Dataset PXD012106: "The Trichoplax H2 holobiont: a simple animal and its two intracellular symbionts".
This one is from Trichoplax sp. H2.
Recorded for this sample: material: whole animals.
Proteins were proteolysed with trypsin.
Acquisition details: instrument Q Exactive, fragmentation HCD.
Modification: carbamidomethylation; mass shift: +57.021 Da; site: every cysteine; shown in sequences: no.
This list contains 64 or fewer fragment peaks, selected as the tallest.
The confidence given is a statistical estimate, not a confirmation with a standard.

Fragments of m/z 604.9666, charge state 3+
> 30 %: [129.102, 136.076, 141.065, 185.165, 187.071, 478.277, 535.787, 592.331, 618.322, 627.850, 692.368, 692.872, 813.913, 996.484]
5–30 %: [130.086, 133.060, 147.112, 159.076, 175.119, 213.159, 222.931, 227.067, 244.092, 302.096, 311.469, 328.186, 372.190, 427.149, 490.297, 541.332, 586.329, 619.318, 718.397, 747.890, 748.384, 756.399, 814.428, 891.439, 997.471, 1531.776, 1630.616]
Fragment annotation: 175.12 is y1, 586.33 is y5, 478.28 is y8++, 535.79 is y9++, 592.33 is y10++, 627.85 is y11++, 692.37 is y12++, 756.40 is y13++, 813.91 is y14++, 187.07 is b2, 302.10 is b3, 747.89 is y13-NH3++, 159.08 is a2, 244.09 is int(DQ), 328.19 is int(IDV), 692.87 is y12++ isotope
Best hit: ADDQEAIDVNRPQVSR - confident, 99%
Mods: none; Monoisotopic mass: 1811.8762 Da; Precursor error: +1.0 ppm; Explained intensity: 54%; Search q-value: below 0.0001; Protein match: Echinoderm microtubule-associated protein-like 6 (TRIADDRAFT_51163, B3SCP1); Residues: 1330-1345; Precursor neutral mass: 1811.878 Da; Stretches of unproven order: A1-D2, V9-R11, P12-S15